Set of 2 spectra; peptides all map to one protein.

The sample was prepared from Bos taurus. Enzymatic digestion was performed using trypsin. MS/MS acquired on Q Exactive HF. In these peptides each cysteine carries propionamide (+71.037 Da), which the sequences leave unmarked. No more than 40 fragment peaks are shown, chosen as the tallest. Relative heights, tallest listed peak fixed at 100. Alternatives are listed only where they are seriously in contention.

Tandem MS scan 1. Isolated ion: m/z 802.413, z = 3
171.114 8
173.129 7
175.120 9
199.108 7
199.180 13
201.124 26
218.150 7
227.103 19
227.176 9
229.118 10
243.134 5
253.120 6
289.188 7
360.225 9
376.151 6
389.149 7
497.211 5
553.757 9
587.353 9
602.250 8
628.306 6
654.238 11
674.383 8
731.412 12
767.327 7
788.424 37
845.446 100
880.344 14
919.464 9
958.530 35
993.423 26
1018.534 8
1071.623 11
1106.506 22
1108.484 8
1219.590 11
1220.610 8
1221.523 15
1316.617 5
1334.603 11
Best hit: DLPEPYDYDLIIIGGGSGGLAAAK
Posterior probability: 0.98
Assignments: y2 (218.150), y3 (289.188), y4 (360.225), y7 (587.353), y8 (674.383), y9 (731.412), y10 (788.424), y11 (845.446), y12 (958.530), y13 (1071.623), b2 (229.118), b8 (993.423), b10 (1221.523), b11 (1334.603), b11-H2O (1316.617), a2 (201.124), int IG (171.114), int PE-CO (199.108), int LI-CO (199.180), int PE (227.103), int LI (227.176), int PYD (376.151), int PEPYD (602.250), int PYDYD (654.238), int PYDYDL (767.327)

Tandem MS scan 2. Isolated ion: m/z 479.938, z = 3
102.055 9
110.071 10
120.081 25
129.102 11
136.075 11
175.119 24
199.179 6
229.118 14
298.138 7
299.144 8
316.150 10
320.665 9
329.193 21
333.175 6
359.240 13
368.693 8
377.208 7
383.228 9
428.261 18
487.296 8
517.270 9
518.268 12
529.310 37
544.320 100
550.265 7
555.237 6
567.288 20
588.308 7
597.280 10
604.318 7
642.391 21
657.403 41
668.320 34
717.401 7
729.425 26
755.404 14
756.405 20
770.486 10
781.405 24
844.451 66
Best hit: LM[Oxidation]HQAALLGQALR
Posterior probability: 0.99
Assignments: y1 (175.119), y3 (359.240), y4 (487.296), y5 (544.320), y6 (657.403), y7 (770.486), b5 (597.280), b5++ (299.144), b6 (668.320), b7 (781.405), b6-CH4SO (604.318), b7-CH4SO (717.401), b11-NH3++ (567.288), immonium H (110.071)

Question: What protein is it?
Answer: Thioredoxin reductase 1, cytoplasmic (TXNRD1, O62768).

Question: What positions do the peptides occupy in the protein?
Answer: DLPEPYDYDLIIIGGGSGGLAAAK (6-29), LMHQAALLGQALR (69-81).

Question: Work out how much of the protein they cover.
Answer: Out of 499 residues, 37; that is 7%.